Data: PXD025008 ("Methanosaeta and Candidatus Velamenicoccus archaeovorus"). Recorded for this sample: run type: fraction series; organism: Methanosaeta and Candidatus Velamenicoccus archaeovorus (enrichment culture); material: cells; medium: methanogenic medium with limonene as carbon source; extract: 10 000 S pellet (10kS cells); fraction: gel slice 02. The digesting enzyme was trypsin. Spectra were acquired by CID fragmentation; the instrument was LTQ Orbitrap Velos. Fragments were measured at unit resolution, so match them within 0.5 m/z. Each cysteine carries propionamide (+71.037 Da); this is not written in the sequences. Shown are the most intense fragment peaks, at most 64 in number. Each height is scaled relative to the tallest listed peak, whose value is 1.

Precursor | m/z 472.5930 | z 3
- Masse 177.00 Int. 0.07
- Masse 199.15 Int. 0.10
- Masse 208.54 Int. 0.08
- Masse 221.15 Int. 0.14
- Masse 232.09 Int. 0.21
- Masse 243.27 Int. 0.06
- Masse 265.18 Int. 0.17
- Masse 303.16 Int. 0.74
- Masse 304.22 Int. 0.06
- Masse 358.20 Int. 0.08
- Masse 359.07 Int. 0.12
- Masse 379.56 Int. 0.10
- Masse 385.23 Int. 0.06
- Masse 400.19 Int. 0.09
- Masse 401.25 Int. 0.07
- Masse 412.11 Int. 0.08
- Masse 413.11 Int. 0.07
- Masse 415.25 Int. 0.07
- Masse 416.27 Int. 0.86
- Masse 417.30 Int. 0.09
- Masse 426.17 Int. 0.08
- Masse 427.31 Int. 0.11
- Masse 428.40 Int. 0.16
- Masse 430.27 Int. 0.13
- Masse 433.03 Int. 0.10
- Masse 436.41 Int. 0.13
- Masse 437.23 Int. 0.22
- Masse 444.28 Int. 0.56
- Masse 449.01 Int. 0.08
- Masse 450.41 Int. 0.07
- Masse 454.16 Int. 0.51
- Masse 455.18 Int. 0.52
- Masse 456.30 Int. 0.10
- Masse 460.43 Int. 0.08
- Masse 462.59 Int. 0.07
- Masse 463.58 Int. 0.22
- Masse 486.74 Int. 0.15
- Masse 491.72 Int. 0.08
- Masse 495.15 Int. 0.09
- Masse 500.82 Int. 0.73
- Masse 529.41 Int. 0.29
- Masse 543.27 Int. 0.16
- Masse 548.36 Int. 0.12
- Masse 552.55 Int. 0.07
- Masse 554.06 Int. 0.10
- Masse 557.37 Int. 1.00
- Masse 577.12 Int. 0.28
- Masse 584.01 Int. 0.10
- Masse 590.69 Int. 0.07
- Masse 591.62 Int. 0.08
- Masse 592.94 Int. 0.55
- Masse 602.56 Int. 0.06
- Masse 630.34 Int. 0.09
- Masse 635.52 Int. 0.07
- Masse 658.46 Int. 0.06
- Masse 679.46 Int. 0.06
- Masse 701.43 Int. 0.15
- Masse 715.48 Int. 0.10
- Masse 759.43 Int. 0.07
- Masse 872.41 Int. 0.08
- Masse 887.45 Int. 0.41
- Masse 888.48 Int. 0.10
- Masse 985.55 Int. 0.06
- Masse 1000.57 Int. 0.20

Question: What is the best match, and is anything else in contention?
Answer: KLSDWAGEILAGR, very strong

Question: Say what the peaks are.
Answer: 232.09 y2; 265.18 y5++; 303.16 y3; 358.20 y7++; 416.27 y4; 417.30 y4 iso1; 426.17 b4-H2O; 427.31 b4-NH3; 444.28 b4 or b8++; 486.74 y9++; 500.82 b9++; 529.41 y5; 548.36 b10-H2O++; 557.37 b10++; 584.01 b11-H2O++; 592.94 b11++; 630.34 b5; 635.52 y12-H2O++; 658.46 y6; 701.43 b6; 715.48 y7; 887.45 b8; 888.48 b8 iso1; 1000.57 b9

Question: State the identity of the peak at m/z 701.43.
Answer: The signal at m/z 701.43 corresponds to b6, namely the first 6 residues (KLSDWA), charge 1+.

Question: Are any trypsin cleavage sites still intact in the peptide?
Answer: 1, namely after K1.

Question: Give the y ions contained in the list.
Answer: y2, y3, y4, y5, y6, y7 and y9.

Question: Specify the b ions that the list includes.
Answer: b5, b6, b8, b9, b10 and b11.